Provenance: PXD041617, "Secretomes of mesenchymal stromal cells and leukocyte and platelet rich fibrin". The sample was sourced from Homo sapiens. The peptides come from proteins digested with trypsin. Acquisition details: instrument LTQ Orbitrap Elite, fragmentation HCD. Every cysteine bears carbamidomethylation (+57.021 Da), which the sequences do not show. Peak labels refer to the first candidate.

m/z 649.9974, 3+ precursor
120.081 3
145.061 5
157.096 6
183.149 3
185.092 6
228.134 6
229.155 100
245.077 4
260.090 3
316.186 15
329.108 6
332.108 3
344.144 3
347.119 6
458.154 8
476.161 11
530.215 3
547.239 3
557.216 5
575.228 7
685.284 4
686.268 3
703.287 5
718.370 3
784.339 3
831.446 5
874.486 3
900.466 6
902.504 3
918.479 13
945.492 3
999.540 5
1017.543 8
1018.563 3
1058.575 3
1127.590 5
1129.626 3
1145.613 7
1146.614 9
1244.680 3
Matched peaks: 229.16 y2, 316.19 y3, 1146.61 y10, 145.06 b2, 347.12 b4, 476.16 b5, 575.23 b6, 703.29 b7, 329.11 b4-H2O, 458.15 b5-H2O, 557.22 b6-H2O, 685.28 b7-H2O, 686.27 b7-NH3, 784.34 b8-H2O, 157.10 VG internal, 185.09 SP internal, 228.13 VQ internal, 245.08 DE internal, 332.11 SDE internal, 344.14 DEV internal, 120.08 imm F
Proposed sequence: SGSDEVQVGQQRTFISPI
P(correct): 0.90
PTMs: none
Chemical formula: C83H134N24O30
Theoretical neutral mass: 1946.9698 Da
Explained intensity: 72%
Cleavages seen: 8 of 17
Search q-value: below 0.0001
Protein: Complement C3 (C3, P01024)
Residues: 1571-1588
Residues whose order the peaks leave open: S1-G2, S3-D4, G9-I15, P17-I18